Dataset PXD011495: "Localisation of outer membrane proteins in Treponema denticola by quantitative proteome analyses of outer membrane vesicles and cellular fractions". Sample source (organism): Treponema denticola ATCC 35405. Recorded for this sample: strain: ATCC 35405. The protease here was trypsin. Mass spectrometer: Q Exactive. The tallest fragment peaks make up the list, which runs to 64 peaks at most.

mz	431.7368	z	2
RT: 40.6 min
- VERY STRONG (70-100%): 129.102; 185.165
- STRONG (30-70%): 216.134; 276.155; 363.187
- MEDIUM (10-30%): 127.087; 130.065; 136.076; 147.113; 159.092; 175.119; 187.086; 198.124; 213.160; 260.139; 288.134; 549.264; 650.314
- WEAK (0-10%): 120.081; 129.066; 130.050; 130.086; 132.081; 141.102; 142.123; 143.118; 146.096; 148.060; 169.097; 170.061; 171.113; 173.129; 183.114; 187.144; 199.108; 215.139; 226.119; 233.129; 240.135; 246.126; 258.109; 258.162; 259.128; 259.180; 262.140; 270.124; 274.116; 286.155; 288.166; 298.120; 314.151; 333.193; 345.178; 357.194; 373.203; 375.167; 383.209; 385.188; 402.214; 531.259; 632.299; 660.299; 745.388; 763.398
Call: VLTWSKE 99%
PTMs: none
Chemical formula: C40H63N9O12
Error: -0.7 ppm
Bonds covered: 6 of 6
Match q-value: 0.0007
From protein: Uncharacterized protein (TDE_1944, Q73LC1)
Position in protein: 179-185
Taxon: Treponema denticola
Measured neutral mass: 861.459 Da
Stretches of unproven order: none
Peak assignments: 130.05: y1-H2O, 148.06: y1, 159.09: immonium W, 185.17: a2, 213.16: b2, 259.13: y2-NH3, 276.16: y2, 345.18: y3-H2O, 363.19: y3, 375.17: int. TWS, 402.21: int. WSK, 531.26: y4-H2O, 549.26: y4, 632.30: y5-H2O, 650.31: y5, 745.39: y6-H2O, 763.40: y6